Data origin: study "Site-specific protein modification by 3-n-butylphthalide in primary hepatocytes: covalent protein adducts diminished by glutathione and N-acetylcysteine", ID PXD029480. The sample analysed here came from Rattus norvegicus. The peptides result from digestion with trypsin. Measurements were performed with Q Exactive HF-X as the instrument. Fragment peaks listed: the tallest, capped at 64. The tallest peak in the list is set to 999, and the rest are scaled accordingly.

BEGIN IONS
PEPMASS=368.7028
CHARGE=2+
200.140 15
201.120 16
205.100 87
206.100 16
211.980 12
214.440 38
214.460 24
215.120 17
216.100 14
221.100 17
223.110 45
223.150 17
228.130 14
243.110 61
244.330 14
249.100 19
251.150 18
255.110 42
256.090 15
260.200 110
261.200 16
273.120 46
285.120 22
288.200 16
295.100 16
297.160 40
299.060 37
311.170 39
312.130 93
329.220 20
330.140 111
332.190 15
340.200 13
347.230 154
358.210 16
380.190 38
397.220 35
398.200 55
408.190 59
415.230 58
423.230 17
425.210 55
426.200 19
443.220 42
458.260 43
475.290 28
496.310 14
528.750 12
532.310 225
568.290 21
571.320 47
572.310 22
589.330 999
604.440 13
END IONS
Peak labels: y6 at 589.330 | y5 at 532.310 | y3 at 347.230 | GGQS internal at 330.140 | y2 at 260.200 | b2 at 205.100 | GGQ internal at 243.110 | y6-18 at 571.320 | GQS internal at 273.120 | y4-17 at 458.260 | GQS-18 internal at 255.110 | y4 at 475.290 | y6-17 at 572.310 | y3-18 at 329.220 | QS internal at 216.100
Candidate peptides:
1. FGGQSLK	99%
Precursor mass error: -0.7 ppm
Matched intensity: 66%
Bonds covered: 5 of 6
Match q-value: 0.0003
Organism: Rattus norvegicus
Termini: one end was not made by the enzyme
Order not shown by the fragments: L6-K7